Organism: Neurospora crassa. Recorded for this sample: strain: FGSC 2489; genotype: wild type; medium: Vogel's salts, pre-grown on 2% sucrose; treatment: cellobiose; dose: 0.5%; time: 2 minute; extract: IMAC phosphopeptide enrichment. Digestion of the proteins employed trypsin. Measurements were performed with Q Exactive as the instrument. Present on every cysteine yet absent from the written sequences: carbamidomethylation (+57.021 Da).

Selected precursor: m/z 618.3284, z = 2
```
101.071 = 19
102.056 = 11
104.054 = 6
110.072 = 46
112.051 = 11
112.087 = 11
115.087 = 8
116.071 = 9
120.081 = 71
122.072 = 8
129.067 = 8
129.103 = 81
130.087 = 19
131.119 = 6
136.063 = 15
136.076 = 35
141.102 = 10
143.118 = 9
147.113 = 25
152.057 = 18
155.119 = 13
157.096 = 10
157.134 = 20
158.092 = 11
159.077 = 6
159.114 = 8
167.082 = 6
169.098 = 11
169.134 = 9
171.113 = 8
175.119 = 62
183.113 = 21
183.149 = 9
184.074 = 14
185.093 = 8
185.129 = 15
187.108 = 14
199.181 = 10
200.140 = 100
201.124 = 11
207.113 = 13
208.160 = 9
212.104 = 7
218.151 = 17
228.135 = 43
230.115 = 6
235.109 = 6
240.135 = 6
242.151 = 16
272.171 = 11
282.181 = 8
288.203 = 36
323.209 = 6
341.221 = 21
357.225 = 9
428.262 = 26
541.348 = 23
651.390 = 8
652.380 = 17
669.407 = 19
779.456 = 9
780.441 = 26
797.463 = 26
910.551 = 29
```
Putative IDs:
1. NLLQQLAS(+79.97)LR [99%]
Modified residues: phosphorylation on S8; Formula: C50H91N16O18P; Mass error: -1.0 ppm; Bonds covered: 4 of 9; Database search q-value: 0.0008; Protein's organism: Neurospora crassa; Order not fixed by the main ion series: N1-L2, Q4-S8
What each peak is: y1+ (175.119), y2+ (288.203), b2+ (228.135), b3+ (341.221), y1-NH3+ (158.092), y3-H3PO4+ (357.225), y4-H3PO4+ (428.262), y5-H3PO4+ (541.348), y6-H3PO4+ (669.407), y7-H3PO4+ (797.463), y8-H3PO4+ (910.551), b3-H2O+ (323.209), a2+ (200.140), imm. Q (101.071), imm. R-NH3 (112.087)